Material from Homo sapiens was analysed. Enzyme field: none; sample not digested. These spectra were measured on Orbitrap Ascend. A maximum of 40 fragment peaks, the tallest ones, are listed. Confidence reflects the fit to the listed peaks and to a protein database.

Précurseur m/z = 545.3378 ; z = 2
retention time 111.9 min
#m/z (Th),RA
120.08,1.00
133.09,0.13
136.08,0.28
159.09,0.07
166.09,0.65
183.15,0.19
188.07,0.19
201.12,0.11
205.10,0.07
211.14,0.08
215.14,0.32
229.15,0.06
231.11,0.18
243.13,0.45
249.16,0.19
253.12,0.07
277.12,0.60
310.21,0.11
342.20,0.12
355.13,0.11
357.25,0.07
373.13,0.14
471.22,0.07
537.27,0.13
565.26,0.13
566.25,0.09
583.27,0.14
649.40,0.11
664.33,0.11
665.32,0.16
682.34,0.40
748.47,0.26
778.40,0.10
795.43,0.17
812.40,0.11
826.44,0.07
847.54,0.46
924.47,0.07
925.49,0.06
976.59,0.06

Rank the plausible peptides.
1. LEVVLRTLF (99%)

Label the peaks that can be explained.
120.08 [F immonium], 166.09 [y1], 847.54 [y7], 243.13 [b2], 215.14 [a2], 748.47 [y6], 342.20 [b3], 649.40 [y5], 976.59 [y8]
Apparently also in the isolation window: EENPIVLEF/2 at m/z 545.28, with 373.13 [b3], 583.27 [b5], 682.34 [b6], 795.43 [b7], 924.47 [b8]